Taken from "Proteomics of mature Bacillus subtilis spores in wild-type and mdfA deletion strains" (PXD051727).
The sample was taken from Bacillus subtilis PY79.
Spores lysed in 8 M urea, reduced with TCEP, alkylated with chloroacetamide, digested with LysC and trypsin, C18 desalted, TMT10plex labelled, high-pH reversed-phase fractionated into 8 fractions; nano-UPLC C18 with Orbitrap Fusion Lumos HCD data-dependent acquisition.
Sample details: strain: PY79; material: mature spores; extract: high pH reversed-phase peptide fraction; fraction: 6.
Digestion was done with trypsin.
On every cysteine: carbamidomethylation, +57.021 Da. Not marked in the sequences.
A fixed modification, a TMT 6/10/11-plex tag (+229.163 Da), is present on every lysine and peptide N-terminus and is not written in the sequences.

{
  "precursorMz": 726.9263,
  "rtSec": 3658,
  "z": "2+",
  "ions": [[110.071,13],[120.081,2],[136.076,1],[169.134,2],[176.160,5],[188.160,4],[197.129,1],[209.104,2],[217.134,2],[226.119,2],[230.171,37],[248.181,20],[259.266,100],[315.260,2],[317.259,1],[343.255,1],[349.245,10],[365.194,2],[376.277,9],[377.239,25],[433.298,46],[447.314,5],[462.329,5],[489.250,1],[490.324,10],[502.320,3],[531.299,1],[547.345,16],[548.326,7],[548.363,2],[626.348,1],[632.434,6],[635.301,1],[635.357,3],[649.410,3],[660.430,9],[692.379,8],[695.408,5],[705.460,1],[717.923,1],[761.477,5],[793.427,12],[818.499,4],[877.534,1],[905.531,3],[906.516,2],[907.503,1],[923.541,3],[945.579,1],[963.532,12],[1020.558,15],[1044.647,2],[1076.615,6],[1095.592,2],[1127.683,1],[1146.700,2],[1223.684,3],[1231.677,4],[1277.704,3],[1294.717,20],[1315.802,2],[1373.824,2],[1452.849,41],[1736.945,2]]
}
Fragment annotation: {"y1": 376.277, "y2": 433.298, "y3": 548.326, "y4": 635.357, "y5": 692.379, "y6": 793.427, "y7": 906.516, "y8": 963.532, "y9": 1076.615, "b1": 377.239, "b2": 490.324, "b3": 547.345, "b4": 660.430, "b5": 761.477, "b6": 818.499, "b7": 905.531, "b8": 1020.558, "y3-NH3": 531.299, "a1": 349.245, "a2": 462.329, "a4": 632.434, "a7": 877.534, "p-H2O++": 717.923, "p": 1452.849, "imm F": 120.081, "whole tag": 230.171}
Best hit: FIGITGSN[Deamidated]GK - 0.99
Modifications: deamidation on N8
Formula: C60[13C]8H111N13[15N]2O19
Mass error: -0.6 ppm
Share of listed intensity explained: 57%
Cleavages seen: 9 of 9
Protein: UDP-N-acetylmuramoylalanine--D-glutamate ligase (murD, Q03522)
Residues: 115-124
Protein's organism: Bacillus subtilis
Observed mass: 1451.838 Da